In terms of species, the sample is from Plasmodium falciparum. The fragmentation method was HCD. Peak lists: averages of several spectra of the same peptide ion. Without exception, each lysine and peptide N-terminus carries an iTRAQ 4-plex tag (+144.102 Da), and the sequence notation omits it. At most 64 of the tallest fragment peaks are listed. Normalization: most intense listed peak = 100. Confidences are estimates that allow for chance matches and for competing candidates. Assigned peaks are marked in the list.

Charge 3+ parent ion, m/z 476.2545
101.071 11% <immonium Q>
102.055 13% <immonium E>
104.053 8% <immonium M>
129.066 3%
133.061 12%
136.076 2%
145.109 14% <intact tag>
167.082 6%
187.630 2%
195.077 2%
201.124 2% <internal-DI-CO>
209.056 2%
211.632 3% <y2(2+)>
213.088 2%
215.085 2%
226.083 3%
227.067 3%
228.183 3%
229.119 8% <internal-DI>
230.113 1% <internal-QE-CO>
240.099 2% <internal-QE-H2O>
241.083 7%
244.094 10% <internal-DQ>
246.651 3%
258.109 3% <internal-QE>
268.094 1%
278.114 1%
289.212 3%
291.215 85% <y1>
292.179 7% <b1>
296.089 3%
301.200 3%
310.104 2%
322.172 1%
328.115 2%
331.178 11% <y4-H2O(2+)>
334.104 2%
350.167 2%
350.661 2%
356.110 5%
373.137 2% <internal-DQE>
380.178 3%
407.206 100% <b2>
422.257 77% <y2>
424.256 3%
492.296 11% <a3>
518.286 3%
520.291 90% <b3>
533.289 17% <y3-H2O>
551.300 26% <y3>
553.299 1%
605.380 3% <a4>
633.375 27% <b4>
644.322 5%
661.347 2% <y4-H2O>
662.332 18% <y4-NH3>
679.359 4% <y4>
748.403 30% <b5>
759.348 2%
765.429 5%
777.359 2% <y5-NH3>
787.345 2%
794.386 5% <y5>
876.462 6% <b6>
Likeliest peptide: FDILDQEMK (99%)
Chemical formula: C58[13C]6H103N13[15N]2O19S
Cleavages seen: 8 of 8
Order taken from the database: none